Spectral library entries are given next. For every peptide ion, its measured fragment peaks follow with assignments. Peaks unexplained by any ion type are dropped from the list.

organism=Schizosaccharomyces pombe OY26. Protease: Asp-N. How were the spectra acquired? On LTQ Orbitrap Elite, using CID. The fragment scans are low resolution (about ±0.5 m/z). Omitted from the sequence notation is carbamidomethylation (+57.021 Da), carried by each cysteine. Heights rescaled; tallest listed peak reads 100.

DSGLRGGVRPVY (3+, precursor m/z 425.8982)
[537.48, 100] (y(10)++)
[538.99, 45] (b(11)-H2O++)
[547.99, 22] (b(11)++)
[586.01, 13] (b(6))
[509.08, 12] (y(9)++)
[203.00, 7] (b(2))
[182.02, 7] (y(1))
[175.00, 7] (a(2))
[534.20, 4] (y(4))
[378.07, 2] (y(3))
[535.24, 2] (y(4) iso1)
ID confidence: very high

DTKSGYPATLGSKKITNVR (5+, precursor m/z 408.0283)
[462.55, 100] (y(13)+++)
[456.29, 12] (y(13)-H2O+++)
[652.28, 4] (b(6))
[375.23, 2] (b(7)++)
[653.29, 2] (b(6) iso1)
ID confidence: very high